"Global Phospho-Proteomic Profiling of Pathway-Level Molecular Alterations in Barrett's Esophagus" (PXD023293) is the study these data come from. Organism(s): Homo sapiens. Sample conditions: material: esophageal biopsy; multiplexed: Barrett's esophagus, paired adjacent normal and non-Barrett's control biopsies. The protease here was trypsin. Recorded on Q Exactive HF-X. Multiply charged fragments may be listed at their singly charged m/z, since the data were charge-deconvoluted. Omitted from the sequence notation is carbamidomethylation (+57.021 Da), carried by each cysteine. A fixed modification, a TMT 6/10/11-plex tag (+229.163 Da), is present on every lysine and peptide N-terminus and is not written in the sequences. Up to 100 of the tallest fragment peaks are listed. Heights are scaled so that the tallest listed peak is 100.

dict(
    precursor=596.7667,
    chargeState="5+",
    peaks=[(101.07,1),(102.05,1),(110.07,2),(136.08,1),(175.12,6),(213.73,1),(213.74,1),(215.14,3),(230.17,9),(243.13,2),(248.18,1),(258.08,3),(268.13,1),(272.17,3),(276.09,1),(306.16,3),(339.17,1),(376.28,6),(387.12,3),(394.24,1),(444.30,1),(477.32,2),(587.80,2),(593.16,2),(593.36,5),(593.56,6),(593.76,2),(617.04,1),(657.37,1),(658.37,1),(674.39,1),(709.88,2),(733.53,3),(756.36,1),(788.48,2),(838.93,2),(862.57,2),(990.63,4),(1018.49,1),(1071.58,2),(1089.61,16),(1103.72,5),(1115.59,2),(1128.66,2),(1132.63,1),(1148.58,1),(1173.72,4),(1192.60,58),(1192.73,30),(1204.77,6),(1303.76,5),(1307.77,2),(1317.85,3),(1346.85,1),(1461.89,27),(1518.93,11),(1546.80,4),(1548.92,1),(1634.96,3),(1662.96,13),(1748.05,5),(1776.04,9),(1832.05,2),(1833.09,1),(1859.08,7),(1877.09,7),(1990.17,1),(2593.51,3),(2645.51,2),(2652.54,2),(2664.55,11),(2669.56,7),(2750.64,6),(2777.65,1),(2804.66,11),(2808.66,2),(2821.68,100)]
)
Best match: SKSVKEDSNLTLQEKK
ID confidence: firm
Modifications: only the fixed ones
Mass error: -0.6 ppm
Cleavages seen: 10 of 15
Order taken from the database: S1-E6
Annotated peaks:
b7: 1461.89
b9: 1662.96
y9: 1518.93
b10: 1776.04
tag ion: 230.17
b11: 1877.09
b11-H2O: 1859.08
y6: 1204.77
y1: 376.28
parent-NH3⁵⁺ M+1: 593.56
y5: 1103.72
a10: 1748.05
parent-NH3⁵⁺: 593.36
y4: 990.63
a9: 1634.96
y2: 733.53
y7: 1317.85
parent-H2O⁵⁺: 593.16
parent-NH3⁵⁺ M+2: 593.76
y3: 862.57
b12: 1990.17
b6: 1346.85
b8: 1548.92
immonium Q: 101.07
immonium E: 102.05